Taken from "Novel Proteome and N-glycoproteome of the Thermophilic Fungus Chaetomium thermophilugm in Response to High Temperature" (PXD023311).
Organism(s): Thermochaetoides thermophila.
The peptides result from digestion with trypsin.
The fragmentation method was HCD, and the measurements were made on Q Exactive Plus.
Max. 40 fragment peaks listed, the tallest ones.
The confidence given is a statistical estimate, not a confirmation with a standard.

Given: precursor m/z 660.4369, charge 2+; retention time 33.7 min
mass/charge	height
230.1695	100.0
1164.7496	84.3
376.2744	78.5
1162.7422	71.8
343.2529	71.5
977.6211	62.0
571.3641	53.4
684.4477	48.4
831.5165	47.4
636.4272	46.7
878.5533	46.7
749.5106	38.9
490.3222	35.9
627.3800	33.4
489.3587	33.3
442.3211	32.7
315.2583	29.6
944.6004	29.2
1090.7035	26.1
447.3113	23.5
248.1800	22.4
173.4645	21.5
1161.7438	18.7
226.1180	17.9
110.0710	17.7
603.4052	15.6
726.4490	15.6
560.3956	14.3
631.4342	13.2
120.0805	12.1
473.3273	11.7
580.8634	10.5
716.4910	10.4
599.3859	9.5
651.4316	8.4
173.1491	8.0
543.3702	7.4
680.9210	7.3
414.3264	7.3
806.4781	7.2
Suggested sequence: [+229.1629]-LVELFIK[+229.1629], 0.99
Mods: a TMT 6/10/11-plex tag on the N-terminus and a TMT 6/10/11-plex tag on K7 | Calculated mass: 1318.8630 Da | Intensity explained: 60% | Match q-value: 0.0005 | From protein: CNH domain-containing protein (CTHT_0004950, G0RY05) | Location: 807-813 | Neutral mass: 1318.859 Da
Explained peaks:
- 120.0805: immonium F
- 230.1695: intact tag
- 315.2583: a1
- 343.2529: b1
- 376.2744: y1
- 414.3264: a2
- 442.3211: b2
- 489.3587: y2
- 543.3702: a3
- 571.3641: b3
- 636.4272: y3
- 651.4316: precursor-18^2
- 684.4477: b4
- 749.5106: y4
- 831.5165: b5
- 878.5533: y5
- 944.6004: b6
- 977.6211: y6